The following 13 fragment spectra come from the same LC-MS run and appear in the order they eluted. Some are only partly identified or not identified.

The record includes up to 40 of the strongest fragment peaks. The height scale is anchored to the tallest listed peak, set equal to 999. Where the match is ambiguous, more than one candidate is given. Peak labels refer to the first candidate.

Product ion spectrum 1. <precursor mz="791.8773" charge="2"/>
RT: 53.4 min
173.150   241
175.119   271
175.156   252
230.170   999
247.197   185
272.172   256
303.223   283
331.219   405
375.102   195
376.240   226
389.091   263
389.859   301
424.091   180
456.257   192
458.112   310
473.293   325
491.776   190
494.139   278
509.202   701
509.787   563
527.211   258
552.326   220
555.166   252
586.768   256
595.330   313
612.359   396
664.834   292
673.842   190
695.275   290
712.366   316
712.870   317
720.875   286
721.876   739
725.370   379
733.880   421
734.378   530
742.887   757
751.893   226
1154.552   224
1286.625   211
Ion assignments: y1 +R at 175.119 | y2 +P at 272.172 | y5 +PSR at 612.359 | b1 +(+229.16)-T at 331.219 | y5-NH3 at 595.330 | y10-H3PO4 at 1154.552 | a1 at 303.223 | prec-H3PO4++ at 742.887 | whole tag at 230.170
Top hit: (+229.16)-TSQS(+79.97)EEPSRPR 0.60; alternatively (+229.16)-TS(+79.97)QSEEPSRPR 0.25
Positional isomers that this scan does not fully resolve.

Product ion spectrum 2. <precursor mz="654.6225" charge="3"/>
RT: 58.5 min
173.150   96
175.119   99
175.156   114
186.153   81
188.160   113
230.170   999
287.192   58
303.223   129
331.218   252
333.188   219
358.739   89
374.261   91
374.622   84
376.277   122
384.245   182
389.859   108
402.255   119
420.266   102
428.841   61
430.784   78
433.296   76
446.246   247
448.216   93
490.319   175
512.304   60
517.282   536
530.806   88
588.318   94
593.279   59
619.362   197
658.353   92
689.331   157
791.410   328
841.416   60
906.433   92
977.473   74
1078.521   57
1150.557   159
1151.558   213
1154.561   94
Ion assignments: y1 +R at 175.119 | y3 +TG at 333.188 | y4 +D at 448.216 | y6 +PI at 658.353 | b2 +(+229.16)-SE at 446.246 | b3 +M(+15.99) at 593.279 | y8-H3PO4 at 841.416 | whole tag at 230.170
Top hit: (+229.16)-SEM(+15.99)SQSQNS(+79.97)PIDTGR 0.85; alternatively other 0.15
Likely also present: (+229.16)-TADGDEGGK(+229.16)/2 at m/z 654.35, with y1 at 376.277 | b2 at 402.255 | y2 at 433.296 | y3 at 490.319 | b3 at 517.282 | y4 at 619.362 | b5 at 689.331 | y6 at 791.410 | y7 at 906.433 | y8 at 977.473

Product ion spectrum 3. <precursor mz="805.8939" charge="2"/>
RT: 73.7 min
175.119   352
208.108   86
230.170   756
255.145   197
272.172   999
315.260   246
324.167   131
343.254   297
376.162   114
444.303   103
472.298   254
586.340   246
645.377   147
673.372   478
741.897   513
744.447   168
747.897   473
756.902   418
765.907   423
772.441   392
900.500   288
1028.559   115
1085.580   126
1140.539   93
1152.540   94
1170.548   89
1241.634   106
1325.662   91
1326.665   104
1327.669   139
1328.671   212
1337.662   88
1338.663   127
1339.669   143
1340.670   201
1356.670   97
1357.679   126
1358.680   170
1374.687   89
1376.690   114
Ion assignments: y1 +R at 175.119 | y2 +P at 272.172 | b1 +(+229.16)-L at 343.254 | b2 +E at 472.298 | b3 +N at 586.340 | b4 +S at 673.372 | b5 +V at 772.441 | b6 +Q at 900.500 | b7 +Q at 1028.559 | b8 +G at 1085.580 | y2-NH3 at 255.145 | y11-H3PO4 at 1170.548 | b10-H3PO4 at 1241.634 | a1 at 315.260 | a2 at 444.303 | a4 at 645.377 | a5 at 744.447 | prec-H3PO4++ at 756.902 | whole tag at 230.170
Top hit: (+229.16)-LENSVQQGSS(+79.97)PR 0.95

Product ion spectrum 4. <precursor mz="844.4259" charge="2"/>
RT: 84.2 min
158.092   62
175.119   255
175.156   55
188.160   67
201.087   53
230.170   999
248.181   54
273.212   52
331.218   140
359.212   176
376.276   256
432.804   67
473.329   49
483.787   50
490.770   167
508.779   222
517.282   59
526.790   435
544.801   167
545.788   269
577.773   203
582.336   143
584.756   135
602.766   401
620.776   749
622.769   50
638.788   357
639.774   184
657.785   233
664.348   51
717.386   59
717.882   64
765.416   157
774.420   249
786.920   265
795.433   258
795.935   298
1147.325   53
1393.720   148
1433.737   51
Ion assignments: y1 +R at 175.119 | b1 +(+229.16)-E at 359.212 | b3 +TG at 517.282 | b4 +F at 664.348 | y1-NH3 at 158.092 | y5-H3PO4 at 582.336 | y9-NH3++ at 577.773 | a1 at 331.218 | prec-H3PO4++ at 795.433 | whole tag at 230.170 | prec-H3PO4++ iso1 at 795.935
Top hit: (+229.16)-ETGFSTRPS(+79.97)LQR 0.70; alternatively (+229.16)-ETGFST(+79.97)RPSLQR 0.10; alternatively (+229.16)-ETGFS(+79.97)TRPSLQR 0.10
Positional isomers that this scan does not fully resolve.

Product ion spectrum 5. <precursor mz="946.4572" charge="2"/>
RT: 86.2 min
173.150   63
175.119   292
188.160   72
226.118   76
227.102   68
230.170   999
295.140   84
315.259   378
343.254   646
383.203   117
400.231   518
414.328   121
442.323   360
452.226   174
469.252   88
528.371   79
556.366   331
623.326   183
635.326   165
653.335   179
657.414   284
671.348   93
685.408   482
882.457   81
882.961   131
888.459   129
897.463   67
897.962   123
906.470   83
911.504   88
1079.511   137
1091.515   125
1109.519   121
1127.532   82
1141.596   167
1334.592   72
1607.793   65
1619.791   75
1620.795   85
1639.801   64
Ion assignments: y1 +R at 175.119 | y3 +PQ at 400.231 | b1 +(+229.16)-L at 343.254 | b2 +V at 442.323 | b3 +N at 556.366 | b4 +E at 685.408 | b6 +PE at 911.504 | b8 +TE at 1141.596 | y3-NH3 at 383.203 | y4-H3PO4 at 469.252 | y6-H3PO4 at 653.335 | y10-H3PO4 at 1109.519 | a1 at 315.259 | a2 at 414.328 | a3 at 528.371 | a4 at 657.414 | prec-H3PO4++ at 897.463 | internal-PQ at 226.118 | internal-EP at 227.102 | whole tag at 230.170 | prec-H3PO4++ iso1 at 897.962
Top hit: (+229.16)-LVNEPETEPSS(+79.97)PQR 0.95

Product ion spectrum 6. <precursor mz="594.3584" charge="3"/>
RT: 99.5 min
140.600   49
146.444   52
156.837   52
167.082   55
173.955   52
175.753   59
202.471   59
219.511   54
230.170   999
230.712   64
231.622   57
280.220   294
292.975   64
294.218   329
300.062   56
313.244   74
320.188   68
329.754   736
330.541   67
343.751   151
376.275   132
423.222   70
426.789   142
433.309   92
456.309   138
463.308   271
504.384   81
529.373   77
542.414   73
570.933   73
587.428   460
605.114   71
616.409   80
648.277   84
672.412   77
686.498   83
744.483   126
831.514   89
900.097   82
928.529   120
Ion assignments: y1 +K(+229.16) at 376.275 | y2 +S at 463.308 | y5 +PAL at 744.483 | y6 +S at 831.514 | b1 +(+229.16)-K(+229.16) at 587.428 | b1++ at 294.218 | b2 +V at 686.498 | b2++ at 343.751 | b4-H3PO4++ at 426.789 | whole tag at 230.170
Top hit: (+229.16)-K(+229.16)VPS(+79.97)SPALSK(+229.16) 0.98

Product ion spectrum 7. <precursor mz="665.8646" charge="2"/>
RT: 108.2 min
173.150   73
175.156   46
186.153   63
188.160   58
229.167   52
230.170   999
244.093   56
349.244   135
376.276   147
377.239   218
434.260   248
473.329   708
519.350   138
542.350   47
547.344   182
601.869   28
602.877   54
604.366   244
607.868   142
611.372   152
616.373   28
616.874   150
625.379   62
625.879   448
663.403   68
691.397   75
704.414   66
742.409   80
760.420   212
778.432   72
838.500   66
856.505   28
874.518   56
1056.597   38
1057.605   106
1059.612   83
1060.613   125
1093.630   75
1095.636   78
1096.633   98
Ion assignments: y1 +K(+229.16) at 376.276 | y2 +P at 473.329 | b1 +(+229.16)-F at 377.239 | b2 +G at 434.260 | b3 +L at 547.344 | b4 +G at 604.366 | b5 +S at 691.397 | y3-H3PO4 at 542.350 | y7-H3PO4 at 856.505 | b6-H3PO4 at 760.420 | a1 at 349.244 | a3 at 519.350 | a5 at 663.403 | prec-H3PO4++ at 616.874 | whole tag at 230.170
Top hit: (+229.16)-FGLGSS(+79.97)PK(+229.16) 0.99

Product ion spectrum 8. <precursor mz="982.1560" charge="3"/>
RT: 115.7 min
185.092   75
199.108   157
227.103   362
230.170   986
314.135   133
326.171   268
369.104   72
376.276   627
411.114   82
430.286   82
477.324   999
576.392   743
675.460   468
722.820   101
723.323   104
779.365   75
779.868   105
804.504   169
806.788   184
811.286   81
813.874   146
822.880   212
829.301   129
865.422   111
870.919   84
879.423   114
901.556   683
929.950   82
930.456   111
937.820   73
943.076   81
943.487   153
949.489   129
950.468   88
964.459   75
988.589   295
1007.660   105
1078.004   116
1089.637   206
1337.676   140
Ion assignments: y1 +K(+229.16) at 376.276 | y2 +T at 477.324 | y3 +V at 576.392 | y4 +V at 675.460 | y5 +E at 804.504 | y6 +P at 901.556 | y7 +S at 988.589 | y8 +T at 1089.637 | b7-H3PO4 at 829.301 | b10-H3PO4++ at 722.820 | b11-H3PO4++ at 779.365 | b12-H3PO4++ at 822.880 | b13-H3PO4++ at 879.423 | b14-H3PO4++ at 929.950 | prec-H3PO4+++ at 949.489 | internal-SP at 185.092 | internal-PE-CO at 199.108 | internal-PE at 227.103 | internal-SPE at 314.135 | internal-PEV at 326.171 | whole tag at 230.170 | b10-H3PO4++ iso1 at 723.323 | b11-H3PO4++ iso1 at 779.868 | b14-H3PO4++ iso1 at 930.456
Top hit: (+42.01)-S(+79.97)SDDERDEK(+229.16)ELSLTSPEVVTK(+229.16) 0.60; alternatively (+42.01)-SS(+79.97)DDERDEK(+229.16)ELSLTSPEVVTK(+229.16) 0.40
Positional isomers that this scan does not fully resolve.

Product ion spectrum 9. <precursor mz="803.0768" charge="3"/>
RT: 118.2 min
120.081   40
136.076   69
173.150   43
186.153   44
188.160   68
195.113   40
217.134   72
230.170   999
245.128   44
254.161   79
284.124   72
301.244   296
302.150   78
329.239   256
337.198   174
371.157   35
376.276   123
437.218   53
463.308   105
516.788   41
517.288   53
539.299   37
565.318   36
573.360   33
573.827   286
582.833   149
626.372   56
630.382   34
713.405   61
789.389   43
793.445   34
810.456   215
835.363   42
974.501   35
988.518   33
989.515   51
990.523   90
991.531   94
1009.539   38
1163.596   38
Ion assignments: y1 +K(+229.16) at 376.276 | y2 +S at 463.308 | y3 +Y at 626.372 | y4 +S at 713.405 | y5 +P at 810.456 | b1 +(+229.16)-V at 329.239 | b3 +PF at 573.360 | b4 +G at 630.382 | b5 +Y at 793.445 | b9 at 1163.596 | y8-H3PO4++ at 573.827 | a1 at 301.244 | internal-PAD at 284.124 | internal-PFG at 302.150 | internal-SPAD at 371.157 | Imm-F at 120.081 | Imm-Y at 136.076 | whole tag at 230.170
Top hit: (+229.16)-VPFGYSPADPRT(+79.97)PSYSK(+229.16) 0.85; alternatively (+229.16)-VPFGYS(+79.97)PADPRTPSYSK(+229.16) 0.15
Positional isomers that this scan does not fully resolve.

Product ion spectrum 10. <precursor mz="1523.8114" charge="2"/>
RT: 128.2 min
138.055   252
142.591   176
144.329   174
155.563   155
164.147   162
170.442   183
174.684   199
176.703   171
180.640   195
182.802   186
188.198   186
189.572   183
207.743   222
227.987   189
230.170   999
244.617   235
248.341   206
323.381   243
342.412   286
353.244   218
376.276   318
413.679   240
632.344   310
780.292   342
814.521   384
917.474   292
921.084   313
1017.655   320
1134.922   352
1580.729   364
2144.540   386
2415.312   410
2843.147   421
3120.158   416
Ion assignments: y1 +K(+229.16) at 376.276 | y5 at 814.521 | b4 at 632.344 | b7 +VGE at 917.474 | whole tag at 230.170
Top hit: (+229.16)-ATTEVGEAPATTTEAETTELPEIVK(+229.16) 0.60; alternatively other 0.40

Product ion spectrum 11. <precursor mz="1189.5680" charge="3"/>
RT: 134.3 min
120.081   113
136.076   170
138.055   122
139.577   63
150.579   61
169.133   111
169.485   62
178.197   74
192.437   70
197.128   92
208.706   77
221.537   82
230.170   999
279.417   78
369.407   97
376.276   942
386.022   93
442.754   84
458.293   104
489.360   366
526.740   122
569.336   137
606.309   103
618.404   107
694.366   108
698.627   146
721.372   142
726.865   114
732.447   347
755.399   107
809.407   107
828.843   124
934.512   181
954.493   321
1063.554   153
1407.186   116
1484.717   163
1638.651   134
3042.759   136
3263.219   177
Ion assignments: y1 +K(+229.16) at 376.276 | y2 +L at 489.360 | y3 +E at 618.404 | y4 +N at 732.447 | y6 +SD at 934.512 | y7 +E at 1063.554 | y10 +YEE at 1484.717 | b8++ at 526.740 | b3-H3PO4 at 569.336 | b5-H3PO4 at 755.399 | b8-H3PO4 at 954.493 | internal-PV-CO at 169.133 | internal-PV at 197.128 | Imm-F at 120.081 | Imm-Y at 136.076 | whole tag at 230.170
Top hit: (+229.16)-NRS(+79.97)GEAAGPM(+15.99)GPVFSSLVYEEESDNELK(+229.16) 0.90

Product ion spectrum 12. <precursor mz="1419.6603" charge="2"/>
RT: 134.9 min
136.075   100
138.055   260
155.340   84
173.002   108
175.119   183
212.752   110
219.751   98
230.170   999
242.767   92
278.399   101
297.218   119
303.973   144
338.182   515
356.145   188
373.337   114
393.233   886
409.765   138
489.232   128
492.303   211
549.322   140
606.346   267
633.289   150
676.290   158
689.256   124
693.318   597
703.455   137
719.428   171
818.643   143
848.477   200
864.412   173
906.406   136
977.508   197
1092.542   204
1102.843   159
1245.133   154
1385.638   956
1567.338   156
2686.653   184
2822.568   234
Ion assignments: y1 +R at 175.119 | y2 +Y at 338.182 | y5 +PEE at 693.318 | y11 at 1385.638 | b1 +(+229.16)-Y at 393.233 | b2 +V at 492.303 | b3 +G at 549.322 | b4 +G at 606.346 | b5 +I at 719.428 | b6 +E at 848.477 | b7 +E at 977.508 | b8 +D at 1092.542 | y5-NH3 at 676.290 | internal-PEE at 356.145 | internal-PYEV at 489.232 | Imm-Y at 136.075 | whole tag at 230.170
Top hit: (+229.16)-YVGGIEEDM(+15.99)VDGFPYEVPEEYR 0.99

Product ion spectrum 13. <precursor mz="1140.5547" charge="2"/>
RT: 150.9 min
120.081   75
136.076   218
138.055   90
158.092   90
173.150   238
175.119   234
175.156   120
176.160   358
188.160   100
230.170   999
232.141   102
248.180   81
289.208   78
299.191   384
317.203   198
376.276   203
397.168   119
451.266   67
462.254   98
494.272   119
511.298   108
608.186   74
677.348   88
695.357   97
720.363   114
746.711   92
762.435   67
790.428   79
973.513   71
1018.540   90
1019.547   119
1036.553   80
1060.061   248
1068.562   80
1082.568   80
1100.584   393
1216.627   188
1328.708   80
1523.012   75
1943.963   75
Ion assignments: y1 +R at 175.119 | y2 +G at 232.141 | b1 +(+229.16)-S(+79.97) at 397.168 | y1-NH3 at 158.092 | y5-CH4SO at 511.298 | y11-CH4SO at 1100.584 | b2-H3PO4 at 462.254 | b4-H3PO4 at 677.348 | b5-H3PO4 at 790.428 | b7-H3PO4 at 1018.540 | Imm-F at 120.081 | Imm-Y at 136.076 | whole tag at 230.170
Top hit: (+229.16)-S(+79.97)YTNLLDLASGNFPVM(+15.99)GR 0.85; alternatively other 0.15

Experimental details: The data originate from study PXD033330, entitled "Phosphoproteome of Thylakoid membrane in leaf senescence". The sample comes from Arabidopsis thaliana. The study asks how the thylakoid kinase STN7 affects leaf senescence in Arabidopsis. Thylakoid membrane proteomes and phosphoproteomes from wild type and stn7 mutant leaves across senescence were compared using 6-plex TMT labelling, with all conditions mixed in each run. Sample conditions: material: leaf thylakoid membrane; extract: phosphopeptides (Fe3+-NTA IMAC enrichment); fraction: 03. Digestion enzyme: trypsin. For these measurements the instrument was Q Exactive.